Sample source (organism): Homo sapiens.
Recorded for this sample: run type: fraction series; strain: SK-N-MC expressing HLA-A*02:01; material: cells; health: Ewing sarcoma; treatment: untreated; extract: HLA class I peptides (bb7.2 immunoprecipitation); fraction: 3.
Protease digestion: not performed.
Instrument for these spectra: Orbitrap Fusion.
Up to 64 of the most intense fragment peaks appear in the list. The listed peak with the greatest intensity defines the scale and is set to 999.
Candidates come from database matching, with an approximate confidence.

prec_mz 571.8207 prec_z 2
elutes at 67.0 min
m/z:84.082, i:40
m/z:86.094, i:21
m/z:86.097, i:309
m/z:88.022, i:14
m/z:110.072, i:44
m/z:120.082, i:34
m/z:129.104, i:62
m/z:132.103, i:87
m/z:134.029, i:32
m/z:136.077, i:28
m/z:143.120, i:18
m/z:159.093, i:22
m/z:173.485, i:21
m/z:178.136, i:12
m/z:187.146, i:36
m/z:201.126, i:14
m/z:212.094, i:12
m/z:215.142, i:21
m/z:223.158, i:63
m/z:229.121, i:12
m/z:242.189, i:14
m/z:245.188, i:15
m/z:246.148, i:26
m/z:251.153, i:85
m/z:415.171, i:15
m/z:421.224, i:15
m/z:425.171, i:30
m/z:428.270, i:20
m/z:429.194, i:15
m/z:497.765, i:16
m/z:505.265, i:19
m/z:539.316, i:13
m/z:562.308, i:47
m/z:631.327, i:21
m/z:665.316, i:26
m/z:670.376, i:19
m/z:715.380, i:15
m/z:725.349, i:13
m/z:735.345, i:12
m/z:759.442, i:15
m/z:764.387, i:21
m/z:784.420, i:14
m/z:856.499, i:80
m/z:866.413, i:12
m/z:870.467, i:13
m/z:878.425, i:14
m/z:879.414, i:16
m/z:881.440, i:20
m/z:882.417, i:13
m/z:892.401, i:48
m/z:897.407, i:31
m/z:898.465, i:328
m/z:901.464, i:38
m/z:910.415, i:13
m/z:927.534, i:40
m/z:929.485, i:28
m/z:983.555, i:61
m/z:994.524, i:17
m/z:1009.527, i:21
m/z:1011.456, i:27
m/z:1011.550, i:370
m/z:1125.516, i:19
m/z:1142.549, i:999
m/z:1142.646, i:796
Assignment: KIWGGQNGGIL
How sure: 99%
Next best: none
Mods: none; Calculated mass: 1141.6244 Da; Error: +2.1 ppm; Share of listed intensity explained: 51%; Cleavages seen: 7 of 10; Protein: F-box only protein 11 (FBXO11, Q86XK2); Precursor neutral mass: 1141.627 Da
Ion assignments:
m/z:84.082, i:40, ann:imm. K-NH3
m/z:86.094, i:21, ann:?
m/z:86.097, i:309, ann:imm. L/I
m/z:88.022, i:14, ann:?
m/z:110.072, i:44, ann:?
m/z:120.082, i:34, ann:?
m/z:129.104, i:62, ann:?
m/z:132.103, i:87, ann:y1
m/z:134.029, i:32, ann:?
m/z:136.077, i:28, ann:?
m/z:143.120, i:18, ann:?
m/z:159.093, i:22, ann:imm. W
m/z:173.485, i:21, ann:?
m/z:178.136, i:12, ann:?
m/z:187.146, i:36, ann:?
m/z:201.126, i:14, ann:?
m/z:212.094, i:12, ann:?
m/z:215.142, i:21, ann:?
m/z:223.158, i:63, ann:?
m/z:229.121, i:12, ann:?
m/z:242.189, i:14, ann:b2
m/z:245.188, i:15, ann:y2
m/z:246.148, i:26, ann:?
m/z:251.153, i:85, ann:?
m/z:415.171, i:15, ann:?
m/z:421.224, i:15, ann:b8++
m/z:425.171, i:30, ann:?
m/z:428.270, i:20, ann:b3
m/z:429.194, i:15, ann:internal WGGQ
m/z:497.765, i:16, ann:b10-NH3++
m/z:505.265, i:19, ann:?
m/z:539.316, i:13, ann:?
m/z:562.308, i:47, ann:?
m/z:631.327, i:21, ann:?
m/z:665.316, i:26, ann:?
m/z:670.376, i:19, ann:b6
m/z:715.380, i:15, ann:y8
m/z:725.349, i:13, ann:?
m/z:735.345, i:12, ann:?
m/z:759.442, i:15, ann:?
m/z:764.387, i:21, ann:?
m/z:784.420, i:14, ann:b7
m/z:856.499, i:80, ann:?
m/z:866.413, i:12, ann:?
m/z:870.467, i:13, ann:a9
m/z:878.425, i:14, ann:?
m/z:879.414, i:16, ann:?
m/z:881.440, i:20, ann:b9-NH3
m/z:882.417, i:13, ann:?
m/z:892.401, i:48, ann:?
m/z:897.407, i:31, ann:?
m/z:898.465, i:328, ann:b9
m/z:901.464, i:38, ann:y9
m/z:910.415, i:13, ann:?
m/z:927.534, i:40, ann:?
m/z:929.485, i:28, ann:?
m/z:983.555, i:61, ann:a10
m/z:994.524, i:17, ann:b10-NH3
m/z:1009.527, i:21, ann:?
m/z:1011.456, i:27, ann:?
m/z:1011.550, i:370, ann:b10
m/z:1125.516, i:19, ann:?
m/z:1142.549, i:999, ann:?
m/z:1142.646, i:796, ann:parent